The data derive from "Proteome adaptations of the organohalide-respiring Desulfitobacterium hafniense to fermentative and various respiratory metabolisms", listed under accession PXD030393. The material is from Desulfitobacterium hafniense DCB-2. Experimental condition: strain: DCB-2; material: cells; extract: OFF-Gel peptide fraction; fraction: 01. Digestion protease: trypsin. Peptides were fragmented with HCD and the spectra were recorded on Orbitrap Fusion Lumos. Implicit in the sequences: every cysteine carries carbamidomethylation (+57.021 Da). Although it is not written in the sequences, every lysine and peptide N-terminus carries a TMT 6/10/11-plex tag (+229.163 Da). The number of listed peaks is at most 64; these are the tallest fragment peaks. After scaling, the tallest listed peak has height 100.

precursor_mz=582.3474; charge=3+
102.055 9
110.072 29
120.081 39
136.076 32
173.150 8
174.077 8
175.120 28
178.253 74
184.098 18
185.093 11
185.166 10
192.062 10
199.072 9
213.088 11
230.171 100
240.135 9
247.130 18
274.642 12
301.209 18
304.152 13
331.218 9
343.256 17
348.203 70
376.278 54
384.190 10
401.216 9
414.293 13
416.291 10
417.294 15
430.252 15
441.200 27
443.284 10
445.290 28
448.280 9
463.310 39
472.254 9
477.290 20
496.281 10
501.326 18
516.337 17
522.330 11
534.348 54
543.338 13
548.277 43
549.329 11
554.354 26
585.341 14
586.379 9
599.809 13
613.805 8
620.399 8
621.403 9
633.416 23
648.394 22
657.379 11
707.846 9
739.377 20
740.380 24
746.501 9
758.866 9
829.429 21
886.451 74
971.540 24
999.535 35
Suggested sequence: AELGGGDGLLVASK, probability 99%
Chemical formula: C71[13C]8H135N17[15N]2O24 | Error: +3.8 ppm | Share of listed intensity explained: 38% | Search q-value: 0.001 | Organism: Desulfitobacterium hafniense | Neutral mass: 1744.020 Da | Peptide ends: one end was not made by the enzyme | Order not fixed by the main ion series: G6-D7
Peak annotations:
| m/z | ion |
|---|---|
| 376.278 | y1 |
| 463.310 | y2 |
| 534.348 | y3 |
| 633.416 | y4 |
| 746.501 | y5 |
| 301.209 | b1 |
| 430.252 | b2 |
| 543.338 | b3 |
| 657.379 | b5 |
| 829.429 | b7 |
| 886.451 | b8 |
| 999.535 | b9 |
| 516.337 | y3-H2O |
| 971.540 | a9 |
| 102.055 | immonium E |
| 230.171 | whole tag |